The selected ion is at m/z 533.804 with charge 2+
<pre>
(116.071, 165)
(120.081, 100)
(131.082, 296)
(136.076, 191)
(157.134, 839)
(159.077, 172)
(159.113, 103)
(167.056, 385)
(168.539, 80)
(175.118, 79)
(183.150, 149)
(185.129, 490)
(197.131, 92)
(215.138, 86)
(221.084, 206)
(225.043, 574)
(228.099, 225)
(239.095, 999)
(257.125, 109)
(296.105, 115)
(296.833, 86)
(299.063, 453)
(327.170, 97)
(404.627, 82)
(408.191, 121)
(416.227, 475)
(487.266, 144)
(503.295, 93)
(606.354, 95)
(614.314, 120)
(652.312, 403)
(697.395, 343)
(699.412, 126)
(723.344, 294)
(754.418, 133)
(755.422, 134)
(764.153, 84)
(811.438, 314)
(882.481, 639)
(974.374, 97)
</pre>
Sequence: AIAGGPLAPGSR
Est. probability: 99%
Modifications: none
Molecular formula: C46H79N15O14
Monoisotopic mass: 1065.5931 Da
Matched intensity: 35%
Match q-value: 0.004
Source protein: Dedicator of cytokinesis protein 6 (DOCK6, Q96HP0)
Position in protein: 1217-1228
Termini: one end was not made by the enzyme
Stretches of unproven order: A1-I2, P6-L7, P9-S11
Peak assignments:
y1	175.118
y4	416.227
y5	487.266
y7	697.395
y8	754.418
y9	811.438
y10	882.481
b2	185.129
a2	157.134

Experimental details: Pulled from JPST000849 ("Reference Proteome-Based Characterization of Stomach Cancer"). This sample is of Homo sapiens origin. Experimental condition: strain: MKN-74; material: cells; health: stomach cancer; fraction: fraction 7. Digestion: trypsin. These are HCD spectra acquired on Q Exactive.